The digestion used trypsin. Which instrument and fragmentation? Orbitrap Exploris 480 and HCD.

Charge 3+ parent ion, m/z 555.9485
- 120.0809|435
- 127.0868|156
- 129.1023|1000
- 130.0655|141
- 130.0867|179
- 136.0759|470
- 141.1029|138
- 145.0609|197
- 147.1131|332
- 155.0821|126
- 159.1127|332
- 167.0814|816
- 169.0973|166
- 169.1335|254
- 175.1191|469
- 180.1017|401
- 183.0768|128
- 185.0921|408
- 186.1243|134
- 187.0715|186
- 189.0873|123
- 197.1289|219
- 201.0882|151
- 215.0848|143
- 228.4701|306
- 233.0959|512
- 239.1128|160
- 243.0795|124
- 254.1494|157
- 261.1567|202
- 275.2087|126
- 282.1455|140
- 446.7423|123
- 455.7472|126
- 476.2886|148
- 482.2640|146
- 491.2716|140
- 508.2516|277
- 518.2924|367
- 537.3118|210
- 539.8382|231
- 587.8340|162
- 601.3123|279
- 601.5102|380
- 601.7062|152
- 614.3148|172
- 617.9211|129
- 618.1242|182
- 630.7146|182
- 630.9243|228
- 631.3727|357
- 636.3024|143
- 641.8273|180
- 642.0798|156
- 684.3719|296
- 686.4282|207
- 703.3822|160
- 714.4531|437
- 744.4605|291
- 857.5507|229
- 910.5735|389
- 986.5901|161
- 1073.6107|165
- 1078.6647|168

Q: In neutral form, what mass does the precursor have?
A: 1664.824 Da, obtained as 3 × (m/z − 1.00728).

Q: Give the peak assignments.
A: [(129.10, "y1-H2O"), (130.09, "y1-NH3"), (147.11, "y1"), (233.10, "a2"), (243.08, "b2-H2O"), (261.16, "y2"), (518.29, "y4"), (537.31, "y9(2+)"), (587.83, "y10(2+)"), (631.37, "y5"), (703.38, "y13(2+)"), (744.46, "y6"), (857.55, "y7"), (986.59, "y8"), (1073.61, "y9")]

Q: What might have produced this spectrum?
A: EMSGSTSELLIKENK
Reliability: 99%